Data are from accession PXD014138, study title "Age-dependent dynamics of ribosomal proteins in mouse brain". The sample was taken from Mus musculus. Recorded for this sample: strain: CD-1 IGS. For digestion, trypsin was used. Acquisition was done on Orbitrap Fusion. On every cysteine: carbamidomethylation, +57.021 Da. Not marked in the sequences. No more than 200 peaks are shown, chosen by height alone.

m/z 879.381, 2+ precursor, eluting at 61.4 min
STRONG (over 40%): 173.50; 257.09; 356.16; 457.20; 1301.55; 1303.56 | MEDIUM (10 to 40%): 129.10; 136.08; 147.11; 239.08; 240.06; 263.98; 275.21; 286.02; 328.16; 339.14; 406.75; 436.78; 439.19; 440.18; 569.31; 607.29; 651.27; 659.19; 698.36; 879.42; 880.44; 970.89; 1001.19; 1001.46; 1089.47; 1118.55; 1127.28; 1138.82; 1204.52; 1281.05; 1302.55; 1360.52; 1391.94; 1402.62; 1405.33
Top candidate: [Formyl]-NNVTPDMMEEMYKK
Estimated probability: 0.80
Measured neutral mass: 1756.747 Da
Assignments: b2 at 257.09 | y10 at 1301.55 | b4 at 457.20 | b3 at 356.16 | y11 at 1402.62 | a3 at 328.16 | b2-18 at 239.08 | y1-18 at 129.10 | b4-17 at 440.18 | b4-18 at 439.19 | y4 at 569.31 | y10^2 at 651.27 | y9 at 1204.52 | b2-17 at 240.06 | y8 at 1089.47 | y5 at 698.36 | y2 at 275.21 | y10 isotope at 1302.55 | y1 at 147.11 | imm Y at 136.08